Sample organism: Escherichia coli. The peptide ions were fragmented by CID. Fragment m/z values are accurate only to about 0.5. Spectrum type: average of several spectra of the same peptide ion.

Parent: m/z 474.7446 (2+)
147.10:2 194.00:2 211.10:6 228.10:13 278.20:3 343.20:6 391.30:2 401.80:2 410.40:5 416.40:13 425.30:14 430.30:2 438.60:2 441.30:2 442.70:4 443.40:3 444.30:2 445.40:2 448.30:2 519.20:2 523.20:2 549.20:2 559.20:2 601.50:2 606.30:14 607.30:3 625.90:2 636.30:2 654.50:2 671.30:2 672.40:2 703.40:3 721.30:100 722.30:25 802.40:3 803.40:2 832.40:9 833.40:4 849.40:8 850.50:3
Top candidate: VQDSQLMK
Confidence: 0.99
Other candidates: none in contention
Mods: none | Molecular formula: C39H69N11O14S | Calculated mass: 947.4746 Da | Share of listed intensity explained: 85% | Bond coverage: 7 of 7 | Source protein: Riboflavin synthase (ribC, P0AFU8) | Species: Escherichia coli
Peak assignments: 147.10 y(1) | 278.20 y(2) | 391.30 y(3) | 606.30 y(5) | 721.30 y(6) | 849.40 y(7) | 425.30 y(7)^2 | 228.10 b(2) | 343.20 b(3) | 430.30 b(4) | 671.30 b(6) | 802.40 b(7) | 703.40 y(6)-H2O | 832.40 y(7)-NH3 | 416.40 y(7)-H2O^2 | 211.10 b(2)-NH3 | 607.30 y(5) 13C | 722.30 y(6) 13C | 803.40 b(7) 13C | 833.40 y(7)-NH3 13C | 850.50 y(7) 13C